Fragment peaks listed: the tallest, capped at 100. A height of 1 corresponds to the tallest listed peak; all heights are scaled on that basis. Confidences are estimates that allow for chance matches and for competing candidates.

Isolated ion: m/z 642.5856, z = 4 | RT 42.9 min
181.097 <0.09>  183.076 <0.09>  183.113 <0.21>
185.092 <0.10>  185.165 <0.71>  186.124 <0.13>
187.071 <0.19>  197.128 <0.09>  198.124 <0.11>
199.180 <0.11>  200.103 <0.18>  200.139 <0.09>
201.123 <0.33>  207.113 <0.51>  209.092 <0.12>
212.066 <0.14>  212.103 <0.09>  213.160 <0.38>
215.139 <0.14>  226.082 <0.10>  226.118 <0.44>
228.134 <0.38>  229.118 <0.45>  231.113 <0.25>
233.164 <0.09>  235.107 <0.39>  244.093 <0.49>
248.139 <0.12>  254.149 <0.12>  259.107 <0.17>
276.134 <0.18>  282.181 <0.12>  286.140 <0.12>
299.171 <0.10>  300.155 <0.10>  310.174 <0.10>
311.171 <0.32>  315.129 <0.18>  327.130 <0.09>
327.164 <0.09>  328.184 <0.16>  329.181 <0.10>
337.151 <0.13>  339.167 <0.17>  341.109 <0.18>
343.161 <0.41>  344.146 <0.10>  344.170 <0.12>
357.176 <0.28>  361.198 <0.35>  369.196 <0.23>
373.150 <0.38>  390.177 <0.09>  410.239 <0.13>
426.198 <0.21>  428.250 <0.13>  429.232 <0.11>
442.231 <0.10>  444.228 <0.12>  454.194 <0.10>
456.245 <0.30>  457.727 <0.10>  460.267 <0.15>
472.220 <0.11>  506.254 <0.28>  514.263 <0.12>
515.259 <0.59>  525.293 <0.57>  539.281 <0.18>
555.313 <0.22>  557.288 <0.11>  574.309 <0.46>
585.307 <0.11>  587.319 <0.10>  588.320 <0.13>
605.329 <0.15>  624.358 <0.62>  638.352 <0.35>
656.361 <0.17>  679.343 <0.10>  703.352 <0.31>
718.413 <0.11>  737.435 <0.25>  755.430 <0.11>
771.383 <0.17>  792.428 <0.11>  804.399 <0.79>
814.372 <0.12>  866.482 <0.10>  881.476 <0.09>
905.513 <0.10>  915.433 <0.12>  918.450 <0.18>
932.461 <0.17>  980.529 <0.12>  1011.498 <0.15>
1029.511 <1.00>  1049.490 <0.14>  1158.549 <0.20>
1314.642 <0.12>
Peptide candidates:
- VLDGAVTVLDAQAGVEPQTENVWR [very high]
Modifications: none | Formula: C112H179N31O38 | Bond coverage: 15 of 23 | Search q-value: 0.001 | Precursor neutral mass: 2566.313 Da | Order taken from the database: V1-L2, G4-A5, L9-A13, G14-V15, W23-R24
Assigned peaks:
- 185.17: a2
- 213.16: b2
- 228.13: internal GAV
- 244.09: internal DGA
- 286.14: internal LDG
- 300.16: internal LDA
- 310.17: b3-H2O
- 315.13: internal DAQ
- 327.16: internal PQT
- 328.18: b3
- 329.18: internal GAVT
- 343.16: internal ENV
- 344.17: y2-NH3
- 357.18: internal LDGA
- 361.20: y2
- 428.25: a5
- 429.23: internal TVLD
- 456.25: b5
- 457.73: y7-H2O(2+)
- 460.27: y3
- 506.25: y8-H2O(2+)
- 515.26: y8(2+)
- 555.31: b6
- 557.29: y4-NH3
- 574.31: y4
- 638.35: b7-H2O
- 656.36: b7
- 703.35: y5
- 755.43: b8
- 804.40: y6
- 915.43: y7-NH3
- 932.46: y7
- 1011.50: y8-H2O
- 1029.51: y8
- 1158.55: y9
- 1314.64: y11

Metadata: Protease: trypsin. Acquired on Q Exactive with HCD.